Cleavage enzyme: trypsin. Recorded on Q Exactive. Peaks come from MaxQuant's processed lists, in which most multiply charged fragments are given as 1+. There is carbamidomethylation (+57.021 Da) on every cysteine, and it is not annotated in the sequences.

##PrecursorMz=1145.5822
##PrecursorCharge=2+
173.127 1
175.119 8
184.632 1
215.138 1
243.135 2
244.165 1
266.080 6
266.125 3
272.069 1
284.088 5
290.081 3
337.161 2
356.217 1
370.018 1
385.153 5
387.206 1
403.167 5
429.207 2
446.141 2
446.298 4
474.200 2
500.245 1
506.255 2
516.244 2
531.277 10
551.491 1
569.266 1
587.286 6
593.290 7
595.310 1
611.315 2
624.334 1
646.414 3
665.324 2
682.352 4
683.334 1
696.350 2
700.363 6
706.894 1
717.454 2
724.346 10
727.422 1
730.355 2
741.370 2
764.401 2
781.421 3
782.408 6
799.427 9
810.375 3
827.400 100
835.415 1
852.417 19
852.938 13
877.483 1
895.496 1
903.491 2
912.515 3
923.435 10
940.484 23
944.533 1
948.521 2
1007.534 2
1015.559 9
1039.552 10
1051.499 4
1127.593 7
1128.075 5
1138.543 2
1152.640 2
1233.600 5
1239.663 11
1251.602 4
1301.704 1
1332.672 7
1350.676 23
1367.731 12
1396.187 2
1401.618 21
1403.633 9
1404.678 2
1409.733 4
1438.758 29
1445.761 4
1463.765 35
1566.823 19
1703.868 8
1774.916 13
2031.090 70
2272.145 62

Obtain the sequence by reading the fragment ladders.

Charge 2+ and m/z 1145.5822 put the neutral mass of the precursor at 2289.150 Da.

y series, C-terminal end first, starting from the mass of water plus a proton (19.018):
y1 175.119: +156.101 = R
y 506.255: +331.136 = an open gap
y 593.290: +87.035 = S
y 730.355: +137.065 = H
y 827.400: +97.045 = P
y 940.484: +113.084 = L/I
y 1039.552: +99.068 = V
y 1152.640: +113.088 = L/I
y 1239.663: +87.023 = S
y 1367.731: +128.068 = Q
y 1438.758: +71.027 = A
y 1566.823: +128.065 = Q
y 1703.868: +137.045 = H
y 1774.916: +71.048 = A
Gap between the last y ion and the whole peptide (MH+): 515.24 = an open gap

b series read N-terminus first; origin at a proton (1.007):
b2 290.081: +289.074 = a mass that would fit C(+57.02) + E
b3 403.167: +113.086 = L/I
b4 516.244: +113.077 = L/I
b5 587.286: +71.042 = A
b6 724.346: +137.060 = H
b7 852.417: +128.071 = Q
b8 923.435: +71.018 = A
b9 1051.499: +128.064 = Q
b10 1138.543: +87.044 = S
b12 1350.676: +212.133 = a mass that would fit L/I + V
b13 1463.765: +113.089 = L/I

Putting the steps together: [gap 289.074]LLAHQAQSLVLPHS[gap 331.136]R. This is not a full sequence. Read L as L or I.

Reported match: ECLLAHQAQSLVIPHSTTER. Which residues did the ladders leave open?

289.074: EC(+57.02), 289.073 by calculation
331.136: TTE, 331.138 by calculation
Peptide mass: 2289.154 Da (calculated).

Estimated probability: 0.99
Ion assignments:
- 175.12: y1
- 266.13: int HQ
- 272.07: b2-H2O
- 290.08: b2
- 337.16: int AHQ
- 385.15: b3-H2O
- 387.21: y3-H2O
- 403.17: b3
- 506.26: y4
- 516.24: b4
- 569.27: b5-H2O
- 587.29: b5
- 593.29: y5
- 696.35: a6
- 724.35: b6
- 730.36: y6
- 810.38: y7-NH3
- 827.40: y7
- 852.42: b7
- 923.44: b8
- 940.48: y8
- 1039.55: y9
- 1051.50: b9
- 1138.54: b10
- 1152.64: y10
- 1233.60: b11-H2O
- 1239.66: y11
- 1251.60: b11
- 1332.67: b12-H2O
- 1350.68: b12
- 1367.73: y12
- 1438.76: y13
- 1445.76: b13-H2O
- 1463.77: b13
- 1566.82: y14
- 1703.87: y15
- 1774.92: y16